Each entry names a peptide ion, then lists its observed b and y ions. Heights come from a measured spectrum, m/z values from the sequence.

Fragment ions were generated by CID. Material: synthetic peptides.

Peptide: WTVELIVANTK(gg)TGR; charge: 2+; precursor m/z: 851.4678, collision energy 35
288.1343 2 b2
333.1881 15 y3
387.2027 2 b3
431.2305 1 y7^2+
480.7647 4 y8^2+
516.2453 6 b4
537.3067 2 y9^2+
575.3260 23 y4
593.8488 3 y10^2+
629.3293 19 b5
658.3701 5 y11^2+
676.3737 26 y5
685.3774 3 b11^2+
707.9042 18 y12^2+
735.9012 4 b12^2+
742.4134 32 b6
758.4281 6 y13^2+
764.4119 6 b13^2+
790.4166 79 y6
841.4818 10 b7
861.4537 93 y7
912.5189 15 b8
960.5221 100 y8
1026.5619 5 b9
1073.6062 47 y9
1127.6095 8 b10
1186.6902 16 y10
1315.7328 9 y11
1369.7474 6 b11
1414.8013 4 y12
1470.7950 4 b12
1527.8165 4 b13

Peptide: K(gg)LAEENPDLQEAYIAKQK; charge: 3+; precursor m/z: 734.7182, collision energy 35
275.1714 3 y2
356.2292 20 b2
375.7291 1 y6^2+
403.2664 5 y3
411.2476 2 y7^2+
427.2664 15 b3
474.3035 12 y4
475.7689 5 y8^2+
506.2407 3 b8^2+
539.7982 4 y9^2+
556.3090 6 b4
562.7828 4 b9^2+
587.3875 13 y5
596.3402 14 y10^2+
626.8120 3 b10^2+
653.8537 2 y11^2+
685.3515 9 b5
691.3333 9 b11^2+
702.3801 19 y12^2+
750.4509 17 y6
759.4016 14 y13^2+
799.3945 16 b6
808.3835 4 b13^2+
821.4880 19 y7
823.9229 15 y14^2+
864.9256 3 b14^2+
888.4442 29 y15^2+
900.4442 2 b15^2+
923.9627 100 y16^2+
950.5306 17 y8
964.4916 1 b16^2+
980.5048 6 y17^2+
1011.4742 12 b8
1028.5209 6 b17^2+
1078.5891 8 y9
1124.5582 5 b9
1191.6732 5 y10
1252.6168 1 b10
1381.6594 1 b11
1403.7529 3 y12

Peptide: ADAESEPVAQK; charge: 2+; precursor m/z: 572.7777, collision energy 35
187.0713 5 b2
258.1085 14 b3
275.1714 10 y2
346.2085 21 y3
379.7058 2 y7^2+
387.1510 26 b4
444.2271 5 y8^2+
445.2769 6 y4
474.1831 13 b5
479.7456 51 y9^2+
537.2591 8 y10^2+
542.3297 99 y5
603.2256 38 b6
671.3723 33 y6
700.2784 1 b7
758.4043 100 y7
799.3469 17 b8
870.3840 18 b9
887.4469 25 y8
958.4840 12 y9
998.4425 21 b10

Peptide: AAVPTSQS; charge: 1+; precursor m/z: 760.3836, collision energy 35
321.1405 1 y3
440.2504 1 b5
519.2409 100 y5
527.2824 6 b6
618.3093 8 y6
655.3409 21 b7

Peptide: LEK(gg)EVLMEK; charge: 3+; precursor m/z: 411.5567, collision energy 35
147.1128 15 y1
204.1016 3 y3^2+
243.1339 23 b2
260.6436 31 y4^2+
276.1554 12 y2
307.6609 16 b4^2+
310.1778 19 y5^2+
357.1951 57 b5^2+
374.6991 1 y6^2+
407.1959 11 y3
479.2573 5 b7^2+
485.2718 4 b3
495.7681 57 y7^2+
520.2800 100 y4
543.7786 3 b8^2+
560.2894 22 y8^2+
614.3144 18 b4
619.3484 15 y5
713.3828 24 b5
748.3909 2 y6
826.4669 2 b6

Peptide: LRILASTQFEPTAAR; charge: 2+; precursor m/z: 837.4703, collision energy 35
270.1924 5 b2
317.1932 2 y3
383.2765 2 b3
496.3606 3 b4
515.2936 66 y5
515.8058 9 b9^2+
567.3977 5 b5
644.3362 5 y6
654.4297 3 b6
755.4774 3 b7
780.9283 4 y14^2+
791.4046 11 y7
883.5359 10 b8
919.4632 7 y8
1020.5109 12 y9
1030.6044 11 b9
1107.5430 24 y10
1159.6470 100 b10
1178.5801 23 y11
1291.6641 13 y12
1357.7474 4 b12
1404.7482 21 y13
1428.7845 3 b13
1499.8217 13 b14

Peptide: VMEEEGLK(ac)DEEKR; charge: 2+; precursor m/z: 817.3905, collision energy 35
303.2139 21 y2
360.1588 4 b3
423.7194 2 y6^2+
432.2565 10 y3
489.2014 6 b4
508.7722 8 y8^2+
561.2991 37 y4
573.2935 10 y9^2+
618.2440 4 b5
637.8148 25 y10^2+
666.2872 1 b11^2+
675.2654 6 b6
676.3260 49 y5
702.3361 55 y11^2+
767.8563 42 y12^2+
788.3495 8 b7
846.4316 59 y6
958.4550 9 b8
959.5156 21 y7
1016.5371 100 y8
1073.4819 14 b9
1145.5797 41 y9
1202.5245 4 b10
1274.6223 17 y10
1331.5671 12 b11
1403.6649 19 y11
1459.6621 3 b12